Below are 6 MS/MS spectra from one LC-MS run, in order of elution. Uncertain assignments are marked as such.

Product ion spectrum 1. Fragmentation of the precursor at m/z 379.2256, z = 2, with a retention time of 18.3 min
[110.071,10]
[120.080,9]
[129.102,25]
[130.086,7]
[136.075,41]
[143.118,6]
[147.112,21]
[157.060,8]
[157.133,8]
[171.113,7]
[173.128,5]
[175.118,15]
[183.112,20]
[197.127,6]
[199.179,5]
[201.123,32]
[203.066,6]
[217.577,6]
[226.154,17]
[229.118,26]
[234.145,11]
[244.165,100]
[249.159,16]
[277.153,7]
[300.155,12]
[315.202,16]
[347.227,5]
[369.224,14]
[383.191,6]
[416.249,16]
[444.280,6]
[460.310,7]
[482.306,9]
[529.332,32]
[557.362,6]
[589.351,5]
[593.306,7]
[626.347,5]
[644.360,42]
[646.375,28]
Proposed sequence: LDLTAPK
Confidence: 0.99
Next best: -
Mass error: -2.0 ppm
Assignments:
[110.071,10] (?)
[120.080,9] (?)
[129.102,25] (y1-H2O)
[130.086,7] (y1-NH3)
[136.075,41] (?)
[143.118,6] (?)
[147.112,21] (y1)
[157.060,8] (?)
[157.133,8] (?)
[171.113,7] (?)
[173.128,5] (?)
[175.118,15] (?)
[183.112,20] (?)
[197.127,6] (?)
[199.179,5] (?)
[201.123,32] (a2)
[203.066,6] (?)
[217.577,6] (?)
[226.154,17] (y2-H2O)
[229.118,26] (b2)
[234.145,11] (?)
[244.165,100] (y2)
[249.159,16] (?)
[277.153,7] (?)
[300.155,12] (?)
[315.202,16] (y3)
[347.227,5] (?)
[369.224,14] (?)
[383.191,6] (?)
[416.249,16] (y4)
[444.280,6] (?)
[460.310,7] (?)
[482.306,9] (?)
[529.332,32] (y5)
[557.362,6] (?)
[589.351,5] (?)
[593.306,7] (?)
[626.347,5] (y6-H2O)
[644.360,42] (y6)
[646.375,28] (?)

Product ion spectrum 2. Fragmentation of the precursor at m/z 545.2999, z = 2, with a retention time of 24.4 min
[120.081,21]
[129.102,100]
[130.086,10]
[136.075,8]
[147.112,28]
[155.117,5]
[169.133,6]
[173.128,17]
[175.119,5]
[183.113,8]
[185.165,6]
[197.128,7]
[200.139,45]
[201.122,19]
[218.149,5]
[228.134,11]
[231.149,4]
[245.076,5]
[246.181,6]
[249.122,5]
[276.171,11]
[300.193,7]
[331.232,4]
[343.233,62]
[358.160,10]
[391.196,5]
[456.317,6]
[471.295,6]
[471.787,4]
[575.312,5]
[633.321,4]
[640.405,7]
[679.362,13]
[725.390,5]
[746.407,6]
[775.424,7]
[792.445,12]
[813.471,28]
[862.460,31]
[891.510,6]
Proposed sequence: unknown
Seems to contain ions of: FKDEIIPVK (2+, m/z 544.82): y1 147.112, y2 246.181, b2 276.171, y3 343.233, b3 391.196, y4 456.317, b5 633.321, b6 746.407, y7 813.471

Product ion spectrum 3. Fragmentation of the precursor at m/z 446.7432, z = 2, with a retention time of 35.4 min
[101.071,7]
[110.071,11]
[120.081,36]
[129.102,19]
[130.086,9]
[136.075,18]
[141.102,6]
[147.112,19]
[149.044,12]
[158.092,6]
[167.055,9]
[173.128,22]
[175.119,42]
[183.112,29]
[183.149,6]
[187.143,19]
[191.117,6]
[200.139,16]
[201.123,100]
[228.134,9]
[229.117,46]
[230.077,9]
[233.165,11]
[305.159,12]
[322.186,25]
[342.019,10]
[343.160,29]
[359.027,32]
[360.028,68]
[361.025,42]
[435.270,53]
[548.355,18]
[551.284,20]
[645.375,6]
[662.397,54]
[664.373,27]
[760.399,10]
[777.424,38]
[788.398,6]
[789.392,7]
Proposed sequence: DLISSMVK
Confidence: 0.65
Next best: -
Assignments:
[101.071,7] (?)
[110.071,11] (?)
[120.081,36] (?)
[129.102,19] (y1-H2O)
[130.086,9] (y1-NH3)
[136.075,18] (?)
[141.102,6] (?)
[147.112,19] (y1)
[149.044,12] (?)
[158.092,6] (?)
[167.055,9] (?)
[173.128,22] (?)
[175.119,42] (?)
[183.112,29] (?)
[183.149,6] (?)
[187.143,19] (?)
[191.117,6] (?)
[200.139,16] (?)
[201.123,100] (a2)
[228.134,9] (?)
[229.117,46] (b2)
[230.077,9] (?)
[233.165,11] (?)
[305.159,12] (?)
[322.186,25] (?)
[342.019,10] (?)
[343.160,29] (?)
[359.027,32] (?)
[360.028,68] (?)
[361.025,42] (?)
[435.270,53] (?)
[548.355,18] (?)
[551.284,20] (y5)
[645.375,6] (?)
[662.397,54] (?)
[664.373,27] (y6)
[760.399,10] (?)
[777.424,38] (?)
[788.398,6] (?)
[789.392,7] (?)

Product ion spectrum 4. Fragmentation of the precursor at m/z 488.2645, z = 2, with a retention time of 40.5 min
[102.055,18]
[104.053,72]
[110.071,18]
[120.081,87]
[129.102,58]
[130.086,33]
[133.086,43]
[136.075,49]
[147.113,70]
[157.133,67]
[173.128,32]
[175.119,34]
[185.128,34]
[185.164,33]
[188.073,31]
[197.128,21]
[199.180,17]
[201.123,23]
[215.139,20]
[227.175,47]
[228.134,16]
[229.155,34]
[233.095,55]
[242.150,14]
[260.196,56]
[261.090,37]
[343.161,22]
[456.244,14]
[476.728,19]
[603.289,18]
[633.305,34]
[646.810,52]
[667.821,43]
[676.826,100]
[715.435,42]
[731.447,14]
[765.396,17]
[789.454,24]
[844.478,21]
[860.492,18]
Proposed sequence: MELDNLLK
Confidence: 0.80
Next best: -
Assignments:
[102.055,18] (E immonium)
[104.053,72] (M immonium)
[110.071,18] (?)
[120.081,87] (?)
[129.102,58] (y1-H2O)
[130.086,33] (y1-NH3)
[133.086,43] (?)
[136.075,49] (?)
[147.113,70] (y1)
[157.133,67] (?)
[173.128,32] (?)
[175.119,34] (?)
[185.128,34] (?)
[185.164,33] (?)
[188.073,31] (?)
[197.128,21] (?)
[199.180,17] (?)
[201.123,23] (?)
[215.139,20] (?)
[227.175,47] (?)
[228.134,16] (?)
[229.155,34] (?)
[233.095,55] (a2)
[242.150,14] (?)
[260.196,56] (y2)
[261.090,37] (b2)
[343.161,22] (internal-LDN)
[456.244,14] (internal-LDNL)
[476.728,19] (?)
[603.289,18] (?)
[633.305,34] (?)
[646.810,52] (?)
[667.821,43] (?)
[676.826,100] (?)
[715.435,42] (y6)
[731.447,14] (?)
[765.396,17] (?)
[789.454,24] (?)
[844.478,21] (y7)
[860.492,18] (?)

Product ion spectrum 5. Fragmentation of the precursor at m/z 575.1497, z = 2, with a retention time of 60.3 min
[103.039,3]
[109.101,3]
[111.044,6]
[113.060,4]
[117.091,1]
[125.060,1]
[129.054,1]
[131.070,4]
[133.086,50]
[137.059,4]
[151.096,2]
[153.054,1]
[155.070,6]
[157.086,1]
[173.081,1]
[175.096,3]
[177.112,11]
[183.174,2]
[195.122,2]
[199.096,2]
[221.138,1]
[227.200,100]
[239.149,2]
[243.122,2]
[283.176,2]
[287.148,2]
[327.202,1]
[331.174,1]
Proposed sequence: not identified

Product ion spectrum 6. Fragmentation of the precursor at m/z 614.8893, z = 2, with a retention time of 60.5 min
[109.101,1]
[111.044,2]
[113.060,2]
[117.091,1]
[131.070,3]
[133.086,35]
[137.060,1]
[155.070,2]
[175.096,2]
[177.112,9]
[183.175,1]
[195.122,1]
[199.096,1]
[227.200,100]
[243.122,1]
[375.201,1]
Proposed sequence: no reliable match

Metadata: Taxon: Arabidopsis thaliana. Anthers at flower stages 12-15 were collected; proteins were immunoprecipitated via the FLAG or GFP tag and analysed by LC-MS/MS on an LTQ instrument. The sample: material: anthers; time: flower stage 12-15; genotype: wild type; extract: anti-FLAG immunoprecipitation. Enzyme used for proteolysis: trypsin. MS instrument: LTQ | fragmentation: HCD.